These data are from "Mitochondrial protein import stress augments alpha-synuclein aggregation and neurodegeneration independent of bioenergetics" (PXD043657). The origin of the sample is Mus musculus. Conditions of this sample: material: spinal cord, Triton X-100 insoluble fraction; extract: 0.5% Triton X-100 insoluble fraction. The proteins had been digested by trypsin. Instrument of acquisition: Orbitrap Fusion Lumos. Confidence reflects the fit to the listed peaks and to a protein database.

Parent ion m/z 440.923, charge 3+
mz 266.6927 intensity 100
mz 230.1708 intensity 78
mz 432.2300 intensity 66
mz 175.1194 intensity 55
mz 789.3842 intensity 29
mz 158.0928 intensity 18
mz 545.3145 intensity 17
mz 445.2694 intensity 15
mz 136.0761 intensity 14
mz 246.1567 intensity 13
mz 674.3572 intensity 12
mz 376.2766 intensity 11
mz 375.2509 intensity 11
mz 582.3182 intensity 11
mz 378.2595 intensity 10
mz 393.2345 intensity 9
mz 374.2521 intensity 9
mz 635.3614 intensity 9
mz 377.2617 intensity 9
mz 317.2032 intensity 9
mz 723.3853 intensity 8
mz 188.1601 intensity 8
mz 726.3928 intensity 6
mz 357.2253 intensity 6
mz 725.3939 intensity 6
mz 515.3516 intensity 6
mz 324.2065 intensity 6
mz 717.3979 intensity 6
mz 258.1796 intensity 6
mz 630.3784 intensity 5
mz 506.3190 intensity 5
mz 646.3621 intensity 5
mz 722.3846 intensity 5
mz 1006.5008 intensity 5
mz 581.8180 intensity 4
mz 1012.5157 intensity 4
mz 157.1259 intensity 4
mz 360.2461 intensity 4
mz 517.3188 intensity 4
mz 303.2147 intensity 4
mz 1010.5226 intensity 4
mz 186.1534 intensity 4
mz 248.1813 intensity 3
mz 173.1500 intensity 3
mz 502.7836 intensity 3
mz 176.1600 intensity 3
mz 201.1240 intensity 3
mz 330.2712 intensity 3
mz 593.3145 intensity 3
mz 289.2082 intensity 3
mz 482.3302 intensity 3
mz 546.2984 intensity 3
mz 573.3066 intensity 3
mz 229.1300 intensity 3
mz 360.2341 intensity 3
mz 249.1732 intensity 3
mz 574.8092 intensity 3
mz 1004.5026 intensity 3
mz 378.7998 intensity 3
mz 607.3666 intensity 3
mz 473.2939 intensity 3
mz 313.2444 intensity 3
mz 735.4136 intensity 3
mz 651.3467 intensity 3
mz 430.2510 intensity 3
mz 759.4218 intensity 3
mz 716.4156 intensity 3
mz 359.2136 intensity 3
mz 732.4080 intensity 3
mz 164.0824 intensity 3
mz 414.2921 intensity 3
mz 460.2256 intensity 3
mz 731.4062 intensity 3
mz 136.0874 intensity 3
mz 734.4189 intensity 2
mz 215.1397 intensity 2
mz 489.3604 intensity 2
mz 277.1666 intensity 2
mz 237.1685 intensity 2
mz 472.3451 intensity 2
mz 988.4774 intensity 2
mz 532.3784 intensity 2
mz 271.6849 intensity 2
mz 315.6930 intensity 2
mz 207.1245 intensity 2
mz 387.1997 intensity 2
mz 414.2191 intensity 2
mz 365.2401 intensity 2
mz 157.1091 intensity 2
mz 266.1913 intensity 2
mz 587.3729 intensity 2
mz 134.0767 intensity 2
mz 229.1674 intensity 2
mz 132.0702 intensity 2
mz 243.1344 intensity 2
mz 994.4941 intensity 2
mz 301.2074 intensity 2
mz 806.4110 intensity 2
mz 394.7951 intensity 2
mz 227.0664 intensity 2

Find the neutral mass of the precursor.
Result 1319.747 Da; calc: (m/z − 1.00728) × 3.

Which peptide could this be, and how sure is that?
[TMT6plex]-SDLEDK[TMT6plex]R - 99%

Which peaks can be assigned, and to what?
* 157.1091 = y1-H2O
* 158.0928 = y1-NH3
* 175.1194 = y1
* 215.1397 = LE-CO internal
* 230.1708 = tag ion
* 243.1344 = LE internal
* 258.1796 = y2-NH3^2
* 266.6927 = y2^2
* 289.2082 = a1
* 315.6930 = y3-NH3^2
* 317.2032 = b1
* 324.2065 = y3^2
* 414.2191 = b2-H2O
* 432.2300 = b2
* 445.2694 = y5^2
* 473.2939 = DK[TMT6plex] internal
* 502.7836 = y6^2
* 515.3516 = y2-NH3
* 517.3188 = a3
* 532.3784 = y2
* 545.3145 = b3
* 630.3784 = y3-NH3
* 646.3621 = a4
* 674.3572 = b4
* 759.4218 = y4-NH3
* 789.3842 = b5